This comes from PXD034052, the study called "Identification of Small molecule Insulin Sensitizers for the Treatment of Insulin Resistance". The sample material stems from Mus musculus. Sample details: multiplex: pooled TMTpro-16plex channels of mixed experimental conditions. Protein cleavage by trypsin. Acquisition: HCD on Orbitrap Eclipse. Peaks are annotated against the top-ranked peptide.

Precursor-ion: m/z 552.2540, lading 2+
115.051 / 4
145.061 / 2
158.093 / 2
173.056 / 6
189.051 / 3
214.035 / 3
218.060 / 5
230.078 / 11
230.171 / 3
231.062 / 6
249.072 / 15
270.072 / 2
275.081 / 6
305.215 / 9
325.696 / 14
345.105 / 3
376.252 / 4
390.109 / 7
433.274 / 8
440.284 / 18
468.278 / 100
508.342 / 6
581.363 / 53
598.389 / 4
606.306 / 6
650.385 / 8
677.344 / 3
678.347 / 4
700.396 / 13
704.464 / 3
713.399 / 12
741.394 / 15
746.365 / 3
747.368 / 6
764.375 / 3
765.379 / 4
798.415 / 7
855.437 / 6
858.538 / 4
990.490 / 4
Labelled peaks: y2 249.072 | b1 468.278 | b2 581.363 | b3 741.394 | b4 798.415 | b5 855.437 | y2-H2O 231.062 | y4-H2O 345.105 | a1 440.284 | a3 713.399 | internal GG 115.051 | internal GD-CO 145.061 | internal GD 173.056 | internal C[Carbamidomethyl]G 218.060 | internal GGD 230.078 | internal C[Carbamidomethyl]GG 275.081 | internal C[Carbamidomethyl]GGD 390.109 | intact tag 305.215
Putative peptide: [TMTpro]-YLC[Carbamidomethyl]GGDD
Match confidence: 95%
Formula: C40[13C]7H71N9[15N]2O17S | Precursor error: +0.8 ppm | Share of listed intensity explained: 72% | From protein: Annexin A2 (Anxa2, P07356) | Position in protein: 333-339 | Organism: Mus musculus | Observed mass: 1102.493 Da | Cleavage: one end was not made by the enzyme | Stretches of unproven order: none